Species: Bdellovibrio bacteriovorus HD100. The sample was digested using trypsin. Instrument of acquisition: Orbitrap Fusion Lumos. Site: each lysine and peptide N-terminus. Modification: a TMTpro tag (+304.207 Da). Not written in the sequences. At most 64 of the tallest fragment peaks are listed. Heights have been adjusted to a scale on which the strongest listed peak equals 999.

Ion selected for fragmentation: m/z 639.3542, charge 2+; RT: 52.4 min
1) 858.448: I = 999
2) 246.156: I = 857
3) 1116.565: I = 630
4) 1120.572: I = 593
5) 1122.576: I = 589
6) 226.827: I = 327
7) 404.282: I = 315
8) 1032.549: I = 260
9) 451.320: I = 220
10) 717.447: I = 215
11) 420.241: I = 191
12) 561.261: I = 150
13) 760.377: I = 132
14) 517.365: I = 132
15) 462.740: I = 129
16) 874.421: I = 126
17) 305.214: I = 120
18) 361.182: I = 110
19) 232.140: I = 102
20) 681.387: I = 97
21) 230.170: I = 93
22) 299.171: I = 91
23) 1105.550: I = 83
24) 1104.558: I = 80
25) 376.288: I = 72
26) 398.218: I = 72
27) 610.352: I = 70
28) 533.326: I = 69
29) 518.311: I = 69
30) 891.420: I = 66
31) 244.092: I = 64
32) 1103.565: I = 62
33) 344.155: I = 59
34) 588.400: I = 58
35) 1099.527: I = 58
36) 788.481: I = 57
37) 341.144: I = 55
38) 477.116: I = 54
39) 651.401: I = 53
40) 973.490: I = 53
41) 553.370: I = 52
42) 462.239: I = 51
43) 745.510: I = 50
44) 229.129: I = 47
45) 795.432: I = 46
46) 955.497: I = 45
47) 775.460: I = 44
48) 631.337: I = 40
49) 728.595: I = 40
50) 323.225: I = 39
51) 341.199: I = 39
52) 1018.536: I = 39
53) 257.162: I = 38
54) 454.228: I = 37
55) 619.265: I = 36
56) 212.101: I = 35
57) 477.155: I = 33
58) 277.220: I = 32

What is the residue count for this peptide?
9 residues long.

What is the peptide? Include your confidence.
VLAEAEDAR
How sure: secure, 99%
Other candidates: nothing close

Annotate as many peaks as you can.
[(229.13, "y2-17"), (246.16, "y2"), (305.21, "cleaved tag"), (344.16, "y3-17"), (361.18, "y3"), (376.29, "a1"), (404.28, "b1"), (517.37, "b2"), (561.26, "y5"), (588.40, "b3"), (717.45, "b4"), (788.48, "b5"), (874.42, "y8"), (1032.55, "b7")]

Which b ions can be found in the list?
b1, b2, b3, b4, b5 and b7.

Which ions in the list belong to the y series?
y2, y3, y5 and y8.

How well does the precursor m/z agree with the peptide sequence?
Calc. m/z 639.3547, error -0.7 ppm.

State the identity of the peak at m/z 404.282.
The peak at m/z 404.282 is b1: the first residue (V), charge 1+.